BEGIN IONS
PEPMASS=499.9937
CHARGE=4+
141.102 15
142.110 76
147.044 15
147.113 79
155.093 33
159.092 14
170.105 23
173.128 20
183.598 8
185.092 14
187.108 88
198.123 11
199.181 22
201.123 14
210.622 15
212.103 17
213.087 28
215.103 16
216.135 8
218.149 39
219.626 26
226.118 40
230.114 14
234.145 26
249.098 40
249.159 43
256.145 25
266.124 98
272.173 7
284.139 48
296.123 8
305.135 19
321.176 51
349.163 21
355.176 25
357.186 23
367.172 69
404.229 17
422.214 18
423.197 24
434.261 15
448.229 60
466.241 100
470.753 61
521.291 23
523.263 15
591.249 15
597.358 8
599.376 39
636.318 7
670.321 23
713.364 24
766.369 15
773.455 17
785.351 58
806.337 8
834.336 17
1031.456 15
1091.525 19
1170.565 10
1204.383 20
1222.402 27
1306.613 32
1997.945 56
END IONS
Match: unidentified
Observed mass: 1995.946 Da

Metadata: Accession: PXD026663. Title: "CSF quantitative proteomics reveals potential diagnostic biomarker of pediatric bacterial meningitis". The sample was obtained from Homo sapiens. Sample conditions: material: cerebrospinal fluid. The protein sample was treated with trypsin for digestion. Instrument for these spectra: Q Exactive. Multiply charged fragments may be listed at their singly charged m/z, since the data were charge-deconvoluted.